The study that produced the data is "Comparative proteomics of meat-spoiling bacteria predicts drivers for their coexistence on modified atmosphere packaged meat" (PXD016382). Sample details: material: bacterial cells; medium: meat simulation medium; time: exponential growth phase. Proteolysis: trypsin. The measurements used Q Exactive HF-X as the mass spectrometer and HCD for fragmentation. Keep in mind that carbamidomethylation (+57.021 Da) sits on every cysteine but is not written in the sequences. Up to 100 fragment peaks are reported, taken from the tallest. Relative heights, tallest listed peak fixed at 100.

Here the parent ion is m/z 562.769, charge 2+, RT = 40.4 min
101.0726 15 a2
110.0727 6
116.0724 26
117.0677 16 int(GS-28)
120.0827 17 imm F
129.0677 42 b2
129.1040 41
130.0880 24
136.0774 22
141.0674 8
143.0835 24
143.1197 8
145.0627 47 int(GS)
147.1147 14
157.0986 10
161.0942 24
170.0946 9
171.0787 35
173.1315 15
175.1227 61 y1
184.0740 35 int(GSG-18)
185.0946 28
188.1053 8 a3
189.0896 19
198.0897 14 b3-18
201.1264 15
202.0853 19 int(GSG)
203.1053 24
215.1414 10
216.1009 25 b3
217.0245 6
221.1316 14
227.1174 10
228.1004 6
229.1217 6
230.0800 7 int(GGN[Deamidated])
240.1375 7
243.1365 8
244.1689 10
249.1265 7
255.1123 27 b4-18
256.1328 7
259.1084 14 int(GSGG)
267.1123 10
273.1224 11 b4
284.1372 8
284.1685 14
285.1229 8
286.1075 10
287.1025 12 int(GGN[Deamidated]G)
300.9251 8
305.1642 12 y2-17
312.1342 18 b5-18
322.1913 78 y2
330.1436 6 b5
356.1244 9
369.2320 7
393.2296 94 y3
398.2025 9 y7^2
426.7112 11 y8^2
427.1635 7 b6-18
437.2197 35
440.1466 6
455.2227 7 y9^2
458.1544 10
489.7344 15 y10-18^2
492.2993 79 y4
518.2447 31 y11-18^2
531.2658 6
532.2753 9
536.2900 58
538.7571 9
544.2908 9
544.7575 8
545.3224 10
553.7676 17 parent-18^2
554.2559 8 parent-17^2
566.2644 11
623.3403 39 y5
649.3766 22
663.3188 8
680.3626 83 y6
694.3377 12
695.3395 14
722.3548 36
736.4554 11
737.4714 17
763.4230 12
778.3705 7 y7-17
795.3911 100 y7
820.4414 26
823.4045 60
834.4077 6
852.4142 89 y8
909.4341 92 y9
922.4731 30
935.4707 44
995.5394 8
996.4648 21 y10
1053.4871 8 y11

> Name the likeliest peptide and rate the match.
{"AGSGGN[Deamidated]GMVAFR": "99%"}

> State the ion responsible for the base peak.
The peak at m/z 795.3911 is y7: the last 7 residues (NGMVAFR), charge 1+.

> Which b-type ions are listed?
b2, b3, b4 and b5.

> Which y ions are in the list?
y1, y2, y3, y4, y5, y6, y7, y8, y9, y10 and y11.